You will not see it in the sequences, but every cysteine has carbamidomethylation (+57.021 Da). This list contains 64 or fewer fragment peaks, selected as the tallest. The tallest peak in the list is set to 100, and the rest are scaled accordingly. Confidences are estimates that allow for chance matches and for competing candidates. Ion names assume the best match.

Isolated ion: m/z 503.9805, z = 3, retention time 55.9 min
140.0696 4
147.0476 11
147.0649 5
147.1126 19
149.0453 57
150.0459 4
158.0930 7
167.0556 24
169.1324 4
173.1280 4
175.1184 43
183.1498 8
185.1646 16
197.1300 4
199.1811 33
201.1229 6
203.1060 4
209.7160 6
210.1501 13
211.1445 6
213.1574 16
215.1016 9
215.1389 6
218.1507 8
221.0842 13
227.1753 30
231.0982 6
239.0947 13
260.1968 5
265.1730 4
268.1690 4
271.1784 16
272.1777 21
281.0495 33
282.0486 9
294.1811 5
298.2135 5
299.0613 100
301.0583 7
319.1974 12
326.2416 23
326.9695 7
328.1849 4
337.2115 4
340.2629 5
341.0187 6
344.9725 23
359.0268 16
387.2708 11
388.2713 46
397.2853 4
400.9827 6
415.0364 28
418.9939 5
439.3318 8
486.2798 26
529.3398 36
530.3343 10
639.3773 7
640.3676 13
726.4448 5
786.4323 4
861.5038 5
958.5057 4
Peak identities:
mz,ion
147.11,y1 +K
218.15,y2 +A
319.20,y3 +T
529.34,y5 +PL
265.17,y5++
786.43,y7 +EQ
958.51,y9 +AT
227.18,b2 +LL
326.24,b3 +V
439.33,b4 +I
201.12,y2-NH3
639.38,y6-H2O
640.37,y6-NH3
199.18,a2
298.21,int ILA
Interpretation: LLVILATEQPLTAK
Chance of being right: 0.99
Modifications: none | Precursor mass error: +1.3 ppm | Matched intensity: 23% | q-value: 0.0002 | Protein match: Nucleotide exchange factor SIL1 (SIL1, Q9H173) | Measured neutral mass: 1508.920 Da | Residues whose order the peaks leave open: A6-T7, E8-Q9, P10-L11

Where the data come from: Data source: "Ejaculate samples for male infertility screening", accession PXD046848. Sample species: Homo sapiens. Recorded for this sample: material: whole ejaculate; clinical group: healthy normozoospermic fertile. Cleaved with trypsin. Instrument | Q Exactive HF.